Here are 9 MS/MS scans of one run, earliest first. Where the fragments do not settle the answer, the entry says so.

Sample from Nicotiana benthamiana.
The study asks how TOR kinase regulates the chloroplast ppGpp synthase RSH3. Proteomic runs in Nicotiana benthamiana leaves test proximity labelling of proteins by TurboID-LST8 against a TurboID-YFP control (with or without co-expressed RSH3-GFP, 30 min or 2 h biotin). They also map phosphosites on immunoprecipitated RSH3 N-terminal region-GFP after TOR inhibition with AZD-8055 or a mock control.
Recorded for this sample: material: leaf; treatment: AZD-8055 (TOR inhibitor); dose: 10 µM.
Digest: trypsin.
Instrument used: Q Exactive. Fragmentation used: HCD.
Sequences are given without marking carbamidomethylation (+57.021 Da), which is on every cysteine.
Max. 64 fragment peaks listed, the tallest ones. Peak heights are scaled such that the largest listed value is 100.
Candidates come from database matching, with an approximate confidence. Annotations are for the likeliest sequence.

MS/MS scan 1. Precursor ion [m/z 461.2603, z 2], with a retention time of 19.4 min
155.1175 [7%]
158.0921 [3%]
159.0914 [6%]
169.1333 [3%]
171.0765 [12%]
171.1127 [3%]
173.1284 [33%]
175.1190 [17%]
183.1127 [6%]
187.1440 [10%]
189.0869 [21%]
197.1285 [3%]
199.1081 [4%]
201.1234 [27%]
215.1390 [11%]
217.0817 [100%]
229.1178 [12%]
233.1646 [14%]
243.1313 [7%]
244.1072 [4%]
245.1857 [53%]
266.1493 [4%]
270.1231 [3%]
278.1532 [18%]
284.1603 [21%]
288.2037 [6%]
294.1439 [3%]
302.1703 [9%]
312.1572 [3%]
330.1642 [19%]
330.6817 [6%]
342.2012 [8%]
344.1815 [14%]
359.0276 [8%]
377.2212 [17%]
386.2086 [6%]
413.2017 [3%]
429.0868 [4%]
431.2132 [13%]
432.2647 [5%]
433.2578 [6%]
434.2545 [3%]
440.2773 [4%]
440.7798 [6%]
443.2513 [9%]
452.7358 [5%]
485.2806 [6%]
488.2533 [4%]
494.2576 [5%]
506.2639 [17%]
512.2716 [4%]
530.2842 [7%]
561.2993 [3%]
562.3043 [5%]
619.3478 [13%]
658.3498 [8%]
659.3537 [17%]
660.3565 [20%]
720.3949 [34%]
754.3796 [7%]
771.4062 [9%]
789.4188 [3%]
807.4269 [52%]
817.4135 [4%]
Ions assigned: no ion series assigned
First choice: no reliable match

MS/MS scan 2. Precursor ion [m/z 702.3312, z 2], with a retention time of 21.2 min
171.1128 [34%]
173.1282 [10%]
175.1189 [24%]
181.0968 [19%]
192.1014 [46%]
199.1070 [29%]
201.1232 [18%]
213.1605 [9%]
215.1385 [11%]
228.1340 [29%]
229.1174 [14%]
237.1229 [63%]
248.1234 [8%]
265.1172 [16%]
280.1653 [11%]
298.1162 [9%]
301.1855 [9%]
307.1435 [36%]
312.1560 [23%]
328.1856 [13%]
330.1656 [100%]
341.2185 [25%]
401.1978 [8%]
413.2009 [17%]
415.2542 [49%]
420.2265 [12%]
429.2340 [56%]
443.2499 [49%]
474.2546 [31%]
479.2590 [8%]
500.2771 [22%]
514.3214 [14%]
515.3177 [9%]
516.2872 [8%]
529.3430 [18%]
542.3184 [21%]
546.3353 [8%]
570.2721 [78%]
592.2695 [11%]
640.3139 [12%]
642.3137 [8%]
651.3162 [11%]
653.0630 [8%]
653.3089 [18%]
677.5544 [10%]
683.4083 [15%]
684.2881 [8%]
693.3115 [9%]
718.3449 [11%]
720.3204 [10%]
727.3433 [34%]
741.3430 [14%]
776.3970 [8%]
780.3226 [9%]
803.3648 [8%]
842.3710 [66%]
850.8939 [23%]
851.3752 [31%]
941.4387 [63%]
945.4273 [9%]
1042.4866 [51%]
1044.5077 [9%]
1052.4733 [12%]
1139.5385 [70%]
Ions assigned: y2 at 307.1435, y3 at 420.2265, y5 at 640.3139, y6 at 727.3433, y7 at 842.3710, y8 at 941.4387, y9 at 1042.4866, y10 at 1139.5385, y10^2+ at 570.2721, b2 at 265.1172, a2 at 237.1229, int. PTVD at 413.2009
First choice: YTPTVDSGYICK [99%]
Molecular formula: C62H94N14O21S | Intensity explained: 35% | Cleavages seen: 8 of 11

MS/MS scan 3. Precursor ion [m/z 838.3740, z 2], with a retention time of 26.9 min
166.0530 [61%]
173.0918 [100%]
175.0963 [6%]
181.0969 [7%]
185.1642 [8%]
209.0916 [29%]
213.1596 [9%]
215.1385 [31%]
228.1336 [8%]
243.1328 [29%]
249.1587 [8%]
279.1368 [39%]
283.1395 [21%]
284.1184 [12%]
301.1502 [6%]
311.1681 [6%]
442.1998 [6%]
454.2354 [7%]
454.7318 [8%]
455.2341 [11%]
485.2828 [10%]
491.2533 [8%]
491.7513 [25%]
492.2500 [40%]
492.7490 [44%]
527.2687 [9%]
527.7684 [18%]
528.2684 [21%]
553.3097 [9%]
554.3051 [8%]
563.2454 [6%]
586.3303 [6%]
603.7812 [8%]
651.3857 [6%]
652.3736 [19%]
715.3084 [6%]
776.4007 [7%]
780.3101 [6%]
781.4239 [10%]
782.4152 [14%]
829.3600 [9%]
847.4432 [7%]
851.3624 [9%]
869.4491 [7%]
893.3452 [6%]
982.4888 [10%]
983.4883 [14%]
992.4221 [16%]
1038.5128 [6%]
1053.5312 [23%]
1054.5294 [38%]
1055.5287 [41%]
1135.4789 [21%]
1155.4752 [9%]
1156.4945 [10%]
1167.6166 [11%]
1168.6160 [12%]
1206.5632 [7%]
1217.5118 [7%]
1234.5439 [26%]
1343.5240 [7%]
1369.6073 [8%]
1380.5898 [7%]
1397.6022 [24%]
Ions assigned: no ion series assigned
First choice: no confident match

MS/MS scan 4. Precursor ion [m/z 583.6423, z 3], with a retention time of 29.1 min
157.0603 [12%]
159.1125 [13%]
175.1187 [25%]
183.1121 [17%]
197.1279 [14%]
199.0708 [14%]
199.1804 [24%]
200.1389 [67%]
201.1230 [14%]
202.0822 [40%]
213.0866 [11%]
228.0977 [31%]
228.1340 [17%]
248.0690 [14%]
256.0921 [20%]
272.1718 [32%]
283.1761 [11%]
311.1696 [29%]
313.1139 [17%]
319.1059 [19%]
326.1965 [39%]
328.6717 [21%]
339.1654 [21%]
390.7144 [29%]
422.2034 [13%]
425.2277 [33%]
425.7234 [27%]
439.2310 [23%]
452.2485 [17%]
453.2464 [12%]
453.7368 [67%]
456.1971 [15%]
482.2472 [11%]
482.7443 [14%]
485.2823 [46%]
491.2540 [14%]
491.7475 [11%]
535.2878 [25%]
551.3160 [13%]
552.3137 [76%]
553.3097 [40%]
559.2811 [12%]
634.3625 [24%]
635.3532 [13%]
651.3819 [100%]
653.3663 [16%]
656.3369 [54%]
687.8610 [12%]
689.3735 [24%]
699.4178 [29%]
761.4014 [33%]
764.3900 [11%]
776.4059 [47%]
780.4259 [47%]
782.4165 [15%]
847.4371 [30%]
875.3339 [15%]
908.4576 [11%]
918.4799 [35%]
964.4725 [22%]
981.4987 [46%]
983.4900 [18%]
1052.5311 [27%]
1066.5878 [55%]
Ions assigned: y1 at 175.1187, y2 at 272.1718, y5 at 559.2811, y6 at 656.3369, y6^2+ at 328.6717, y10 at 1066.5878, y13^2+ at 687.8610, y14^2+ at 761.4014, b2 at 228.1340, a2 at 200.1389
First choice: NLFGNHPVTLPGTEPR [85%]
Molecular formula: C78H121N23O23 | Intensity explained: 19% | Cleavages seen: 7 of 15

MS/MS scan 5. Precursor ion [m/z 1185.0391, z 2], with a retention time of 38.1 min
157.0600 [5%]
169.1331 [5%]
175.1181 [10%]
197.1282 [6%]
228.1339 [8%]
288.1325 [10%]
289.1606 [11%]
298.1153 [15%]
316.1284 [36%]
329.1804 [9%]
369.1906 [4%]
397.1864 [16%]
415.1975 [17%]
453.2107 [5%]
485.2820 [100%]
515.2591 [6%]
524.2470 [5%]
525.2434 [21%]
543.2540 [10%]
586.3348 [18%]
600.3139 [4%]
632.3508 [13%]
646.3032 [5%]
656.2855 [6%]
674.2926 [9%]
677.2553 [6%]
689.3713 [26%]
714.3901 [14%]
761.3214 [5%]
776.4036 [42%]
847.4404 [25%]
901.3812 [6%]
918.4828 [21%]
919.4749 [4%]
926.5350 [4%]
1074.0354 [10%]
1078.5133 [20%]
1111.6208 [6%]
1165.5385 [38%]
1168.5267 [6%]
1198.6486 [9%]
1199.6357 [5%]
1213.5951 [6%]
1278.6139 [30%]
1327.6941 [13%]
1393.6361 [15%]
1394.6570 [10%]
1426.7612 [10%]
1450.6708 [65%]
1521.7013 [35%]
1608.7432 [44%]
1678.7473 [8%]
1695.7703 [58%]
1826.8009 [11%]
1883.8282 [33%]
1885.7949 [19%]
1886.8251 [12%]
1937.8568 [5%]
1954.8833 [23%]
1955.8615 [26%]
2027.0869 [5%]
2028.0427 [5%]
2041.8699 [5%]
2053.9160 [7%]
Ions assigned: no ion series assigned
First choice: not identified

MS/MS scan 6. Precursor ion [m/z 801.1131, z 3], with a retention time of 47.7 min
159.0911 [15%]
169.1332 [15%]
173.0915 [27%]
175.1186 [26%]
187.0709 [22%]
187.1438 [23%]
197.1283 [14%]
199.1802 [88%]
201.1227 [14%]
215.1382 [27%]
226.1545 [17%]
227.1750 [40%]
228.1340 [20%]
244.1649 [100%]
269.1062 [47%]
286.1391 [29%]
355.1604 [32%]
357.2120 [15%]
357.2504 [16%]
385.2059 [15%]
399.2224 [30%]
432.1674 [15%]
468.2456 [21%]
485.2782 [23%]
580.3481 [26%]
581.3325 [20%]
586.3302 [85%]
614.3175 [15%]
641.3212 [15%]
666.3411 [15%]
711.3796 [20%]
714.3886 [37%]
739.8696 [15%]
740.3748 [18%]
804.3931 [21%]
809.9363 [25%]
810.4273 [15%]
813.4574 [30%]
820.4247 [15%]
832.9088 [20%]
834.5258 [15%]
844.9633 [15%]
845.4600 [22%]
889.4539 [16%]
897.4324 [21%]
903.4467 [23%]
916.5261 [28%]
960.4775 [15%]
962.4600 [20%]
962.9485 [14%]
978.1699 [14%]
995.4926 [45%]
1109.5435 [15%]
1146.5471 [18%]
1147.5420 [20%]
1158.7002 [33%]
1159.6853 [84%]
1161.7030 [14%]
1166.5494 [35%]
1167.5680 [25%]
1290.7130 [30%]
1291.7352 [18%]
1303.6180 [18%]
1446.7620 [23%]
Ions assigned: no ion series assigned
First choice: no reliable match

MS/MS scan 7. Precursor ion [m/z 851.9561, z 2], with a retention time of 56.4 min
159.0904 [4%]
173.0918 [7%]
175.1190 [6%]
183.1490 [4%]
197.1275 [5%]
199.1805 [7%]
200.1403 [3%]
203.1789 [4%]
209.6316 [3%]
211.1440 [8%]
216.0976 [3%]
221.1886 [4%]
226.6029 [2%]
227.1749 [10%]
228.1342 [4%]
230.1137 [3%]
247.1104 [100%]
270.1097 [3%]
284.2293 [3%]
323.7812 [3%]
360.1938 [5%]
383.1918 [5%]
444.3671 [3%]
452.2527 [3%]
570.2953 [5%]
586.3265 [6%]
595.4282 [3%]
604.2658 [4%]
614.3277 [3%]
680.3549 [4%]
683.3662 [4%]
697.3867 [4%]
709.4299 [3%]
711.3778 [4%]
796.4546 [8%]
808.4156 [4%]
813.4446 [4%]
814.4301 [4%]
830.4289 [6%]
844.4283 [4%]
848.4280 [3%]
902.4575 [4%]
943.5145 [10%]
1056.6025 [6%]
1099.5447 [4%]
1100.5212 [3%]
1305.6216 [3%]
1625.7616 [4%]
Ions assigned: no ion series assigned
First choice: unassigned

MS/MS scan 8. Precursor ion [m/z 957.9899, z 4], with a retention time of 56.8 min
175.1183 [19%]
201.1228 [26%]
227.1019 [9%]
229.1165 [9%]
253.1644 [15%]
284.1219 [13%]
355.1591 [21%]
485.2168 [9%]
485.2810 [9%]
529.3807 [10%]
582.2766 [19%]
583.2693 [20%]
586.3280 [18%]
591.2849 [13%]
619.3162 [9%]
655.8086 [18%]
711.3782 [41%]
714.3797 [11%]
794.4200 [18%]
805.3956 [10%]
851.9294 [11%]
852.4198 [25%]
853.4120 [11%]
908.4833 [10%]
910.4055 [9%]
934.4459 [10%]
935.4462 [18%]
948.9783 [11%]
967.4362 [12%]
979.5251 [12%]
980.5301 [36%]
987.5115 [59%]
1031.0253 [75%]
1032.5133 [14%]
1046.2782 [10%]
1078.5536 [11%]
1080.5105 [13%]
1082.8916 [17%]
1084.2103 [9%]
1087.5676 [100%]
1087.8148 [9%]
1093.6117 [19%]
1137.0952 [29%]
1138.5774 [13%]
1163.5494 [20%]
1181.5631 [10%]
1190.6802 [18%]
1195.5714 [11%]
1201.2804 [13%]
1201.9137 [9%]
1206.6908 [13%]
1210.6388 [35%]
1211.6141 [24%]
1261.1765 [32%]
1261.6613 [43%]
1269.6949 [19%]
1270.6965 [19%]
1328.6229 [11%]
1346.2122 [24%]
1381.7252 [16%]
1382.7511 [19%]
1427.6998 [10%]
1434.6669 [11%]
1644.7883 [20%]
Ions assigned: y1 at 175.1183, y4 at 529.3807, y13^2+ at 794.4200, y14^2+ at 851.9294, y15^2+ at 908.4833, y17^2+ at 987.5115, y18^2+ at 1031.0253, y19^2+ at 1087.5676, y20^2+ at 1137.0952, y21^2+ at 1210.6388, y22^2+ at 1261.1765, y24^2+ at 1346.2122, y25^2+ at 1381.7252, y29^3+ at 1082.8916, b2 at 229.1165, b6 at 583.2693, y19-H2O^2+ at 1078.5536, a2 at 201.1228, int. PE at 227.1019, int. PEG at 284.1219, int. PEGA at 355.1591, int. PNCL at 485.2168
First choice: EVPEGAPNCLAGLTFVISGTLDSLEREEAEDLIKR [90%]
Molecular formula: C165H270N44O58S | Intensity explained: 46% | Cleavages seen: 15 of 34

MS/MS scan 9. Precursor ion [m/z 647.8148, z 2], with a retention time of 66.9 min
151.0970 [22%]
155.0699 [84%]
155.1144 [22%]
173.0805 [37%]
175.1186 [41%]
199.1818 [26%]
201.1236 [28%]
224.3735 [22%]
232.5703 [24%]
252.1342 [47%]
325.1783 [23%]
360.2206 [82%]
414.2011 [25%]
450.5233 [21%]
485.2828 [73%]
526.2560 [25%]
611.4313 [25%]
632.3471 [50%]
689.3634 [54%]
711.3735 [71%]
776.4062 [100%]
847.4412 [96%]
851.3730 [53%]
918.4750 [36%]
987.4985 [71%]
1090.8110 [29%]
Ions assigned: no ion series assigned
First choice: no peptide assigned